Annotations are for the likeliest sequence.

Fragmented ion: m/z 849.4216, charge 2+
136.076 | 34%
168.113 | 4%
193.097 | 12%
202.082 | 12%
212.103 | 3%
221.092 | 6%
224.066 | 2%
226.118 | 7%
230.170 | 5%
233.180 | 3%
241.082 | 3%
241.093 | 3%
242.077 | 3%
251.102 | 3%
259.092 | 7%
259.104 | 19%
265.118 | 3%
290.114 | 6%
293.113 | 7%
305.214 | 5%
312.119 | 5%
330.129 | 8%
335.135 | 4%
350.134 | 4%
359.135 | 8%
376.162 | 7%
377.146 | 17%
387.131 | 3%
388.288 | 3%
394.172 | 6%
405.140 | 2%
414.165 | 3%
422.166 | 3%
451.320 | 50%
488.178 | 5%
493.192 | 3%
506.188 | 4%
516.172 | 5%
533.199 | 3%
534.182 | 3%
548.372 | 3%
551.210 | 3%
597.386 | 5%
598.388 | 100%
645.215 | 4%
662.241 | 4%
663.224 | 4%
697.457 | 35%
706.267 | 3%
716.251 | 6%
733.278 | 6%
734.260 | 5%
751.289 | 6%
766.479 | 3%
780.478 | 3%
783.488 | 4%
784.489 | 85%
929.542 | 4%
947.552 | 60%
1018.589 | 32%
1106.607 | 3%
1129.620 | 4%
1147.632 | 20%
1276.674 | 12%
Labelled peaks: y2 = 598.388 | y4 = 784.489 | y5 = 947.552 | y1 = 451.320 | y3 = 697.457 | imm Y = 136.076 | y6 = 1018.589 | y7 = 1147.632 | b3 = 259.104 | y8 = 1276.674 | internal-GY-CO = 193.097 | b2 = 202.082 | internal-EEA = 330.129 | internal-YE = 293.113 | internal-EE = 259.092 | internal-GY = 221.092 | a4 = 394.172 | b7 = 751.289 | b7-H2O = 733.278 | whole tag = 305.214 | internal-EEA-H2O = 312.119 | b7-NH3 = 734.260 | internal-GYE = 350.134 | b6-H2O = 662.241 | y7-H2O = 1129.620 | internal-NGY = 335.135 | y5-H2O = 929.542 | b6-NH3 = 663.224 | b5-H2O = 533.199 | b3-H2O = 241.093 | b5-NH3 = 534.182 | internal-YE-CO = 265.118 | internal-EE-H2O = 241.082 | y4-H2O = 766.479 | b4 = 422.166 | b5 = 551.210 | internal-YS = 251.102 | b3-NH3 = 242.077 | internal-YEEA = 493.192 | b4-NH3 = 405.140
Top hit: SNGYEEAYSVFK[+304.2071] (prob. 0.99)
Modified residues: a TMTpro tag on K12
Molecular formula: C71[13C]7H113N15[15N]2O25
Precursor mass error: +1.0 ppm
Bonds covered: 10 of 11
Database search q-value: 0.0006
From protein: Platelet-activating factor acetylhydrolase IB subunit beta (Pafah1b1, P63005)
Position in protein: 21-32
Precursor neutral mass: 1696.829 Da

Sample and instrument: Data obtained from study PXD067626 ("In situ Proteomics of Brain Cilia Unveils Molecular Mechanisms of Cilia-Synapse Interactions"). Origin (species): Mus musculus. Sample conditions: extract: streptavidin-enriched biotinylated proteins; fraction: fraction 3. Digestion protease: trypsin. Which fragmentation method? HCD.